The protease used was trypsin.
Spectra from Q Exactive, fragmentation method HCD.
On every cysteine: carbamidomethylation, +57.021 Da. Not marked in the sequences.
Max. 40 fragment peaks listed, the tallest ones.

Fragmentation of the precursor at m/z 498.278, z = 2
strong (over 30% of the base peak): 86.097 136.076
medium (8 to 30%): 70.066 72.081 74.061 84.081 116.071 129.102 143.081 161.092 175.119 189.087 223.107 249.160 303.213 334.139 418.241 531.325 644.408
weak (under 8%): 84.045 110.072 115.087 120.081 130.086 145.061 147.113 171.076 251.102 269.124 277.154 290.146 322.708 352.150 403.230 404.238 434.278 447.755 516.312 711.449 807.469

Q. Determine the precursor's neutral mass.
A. It comes to 994.541 Da, via (m/z − 1.00728) × 2.

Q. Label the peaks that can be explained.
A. 147.113 is y1 | 303.213 is y2 | 418.241 is y3 | 531.325 is y4 | 644.408 is y5 | 322.708 is y5^2 | 807.469 is y6 | 404.238 is y6^2 | 447.755 is y7^2 | 189.087 is b2 | 352.150 is b3 | 129.102 is y1-H2O | 130.086 is y1-NH3 | 171.076 is b2-H2O | 334.139 is b3-H2O | 74.061 is a1 | 161.092 is a2 | 223.107 is internal-SY-CO | 249.160 is internal-YL-CO | 251.102 is internal-SY | 277.154 is internal-YL | 84.081 is K-NH3 immonium | 86.097 is L/I immonium | 136.076 is Y immonium

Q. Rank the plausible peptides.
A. TSYLLDRK, 0.90

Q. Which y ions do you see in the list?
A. y1, y2, y3, y4, y5, y6 and y7.

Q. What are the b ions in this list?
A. b2 and b3.

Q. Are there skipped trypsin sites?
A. 1: after R7.